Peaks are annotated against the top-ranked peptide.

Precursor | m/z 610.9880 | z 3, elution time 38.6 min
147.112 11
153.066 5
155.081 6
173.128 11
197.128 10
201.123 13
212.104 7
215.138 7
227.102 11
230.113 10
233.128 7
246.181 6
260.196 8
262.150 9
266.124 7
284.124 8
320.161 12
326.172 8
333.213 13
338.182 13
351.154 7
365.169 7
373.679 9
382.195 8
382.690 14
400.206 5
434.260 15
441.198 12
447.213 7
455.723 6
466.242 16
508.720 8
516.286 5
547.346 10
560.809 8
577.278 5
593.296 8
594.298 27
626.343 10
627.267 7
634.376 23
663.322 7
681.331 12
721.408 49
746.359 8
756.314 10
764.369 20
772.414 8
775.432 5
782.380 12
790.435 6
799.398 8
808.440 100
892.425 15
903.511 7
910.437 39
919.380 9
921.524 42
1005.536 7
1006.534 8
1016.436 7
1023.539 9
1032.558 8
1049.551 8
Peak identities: 147.112: y1, 246.181: y2, 333.213: y3, 434.260: y4, 547.346: y5, 634.376: y6, 721.408: y7, 808.440: y8, 921.524: y9, 201.123: b2, 338.182: b3, 466.242: b4, 594.298: b5, 681.331: b6, 782.380: b7, 910.437: b8, 455.723: b8(2+), 790.435: y8-H2O, 903.511: y9-H2O, 1032.558: y10-NH3, 516.286: y10-H2O(2+), 577.278: b5-NH3, 663.322: b6-H2O, 764.369: b7-H2O, 382.690: b7-H2O(2+), 892.425: b8-H2O, 447.213: b8-NH3(2+), 173.128: a2, 197.128: internal-LT-H2O, 212.104: internal-TQ-H2O, 215.138: internal-LT, 230.113: internal-TQ, 266.124: internal-HQ
Possible sequences:
1) SLHQQSTQLSSSLTSVK (confidence 99%)
Modified residues: none
Matched intensity: 69%
Bonds covered: 15 of 16
From protein: Prominin-1 (PROM1, O43490)
Species: Homo sapiens
Neutral mass: 1829.942 Da

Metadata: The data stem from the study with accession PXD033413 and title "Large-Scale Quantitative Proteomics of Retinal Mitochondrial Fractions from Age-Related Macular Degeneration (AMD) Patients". The specimen is from Homo sapiens. The sample: material: retinal pigment epithelium, organelle-enriched fraction; clinical group: early AMD (Minnesota Grading System stage 2). Proteins were subjected to digestion with trypsin. Source instrument: Orbitrap Fusion Lumos.